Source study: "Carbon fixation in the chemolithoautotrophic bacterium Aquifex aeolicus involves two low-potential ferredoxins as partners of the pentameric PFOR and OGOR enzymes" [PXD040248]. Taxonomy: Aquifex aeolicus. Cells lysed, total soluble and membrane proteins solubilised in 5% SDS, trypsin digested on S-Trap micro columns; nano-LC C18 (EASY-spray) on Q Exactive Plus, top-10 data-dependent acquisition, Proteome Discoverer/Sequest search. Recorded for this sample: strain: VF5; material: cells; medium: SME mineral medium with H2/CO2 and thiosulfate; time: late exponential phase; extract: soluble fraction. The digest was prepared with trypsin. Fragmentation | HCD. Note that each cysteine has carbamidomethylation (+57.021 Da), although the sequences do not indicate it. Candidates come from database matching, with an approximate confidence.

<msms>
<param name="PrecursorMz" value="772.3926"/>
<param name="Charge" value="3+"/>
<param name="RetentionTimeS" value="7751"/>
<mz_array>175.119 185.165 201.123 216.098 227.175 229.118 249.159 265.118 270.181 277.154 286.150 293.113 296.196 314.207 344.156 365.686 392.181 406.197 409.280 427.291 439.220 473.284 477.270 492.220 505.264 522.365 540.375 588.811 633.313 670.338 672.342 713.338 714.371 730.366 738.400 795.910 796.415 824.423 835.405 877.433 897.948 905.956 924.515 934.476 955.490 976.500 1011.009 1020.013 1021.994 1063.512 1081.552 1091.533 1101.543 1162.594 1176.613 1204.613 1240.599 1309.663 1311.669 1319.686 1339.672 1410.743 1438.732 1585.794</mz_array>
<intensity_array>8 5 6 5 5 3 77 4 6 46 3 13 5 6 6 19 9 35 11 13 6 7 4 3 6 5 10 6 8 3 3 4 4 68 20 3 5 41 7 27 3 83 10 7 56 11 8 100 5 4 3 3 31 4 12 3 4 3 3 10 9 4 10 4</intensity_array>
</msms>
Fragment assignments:
y1+ +R: 175.119
y4+ +GIQ: 473.284
y5+ +C: 633.313
y6+ +P: 730.366
y6++: 365.686
y7+ +F: 877.433
y7++: 439.220
y8+ +V: 976.500
y11+ +PFV: 1319.686
y12++ +R: 738.400
y13++ +D: 795.910
y14++ +G: 824.423
y15++ +Y: 905.956
y16++ +V: 955.490
y17++ +E: 1020.013
y18++ +Y: 1101.543
b2+ +IY: 277.154
b3+ +E: 406.197
b4+ +V: 505.264
b10+: 1240.599
b11+ +V: 1339.672
b11++: 670.338
b12+ +V: 1438.732
b13+ +F: 1585.794
y2-NH3+: 286.150
y6-NH3+: 713.338
y17-H2O++: 1011.009
a2+: 249.159
a4+: 477.270
a11+: 1311.669
a12+: 1410.743
internal EV-CO: 201.123
internal EV: 229.118
internal YE-CO: 265.118
internal YE: 293.113
internal YEV: 392.181
internal YGDR: 492.220
y13++ isotope: 796.415
Best candidate: IYEVYGDRPFVVFPCGIQR
Reliability: confident, 99%
Mods: only the fixed ones
Precursor mass error: -0.4 ppm
Explained intensity: 83%
Source protein: Glycosidase (aq_1142, O67215)
Protein positions: 295-313
Taxon: Aquifex aeolicus
Residues whose order the peaks leave open: P9-F10, G16-Q18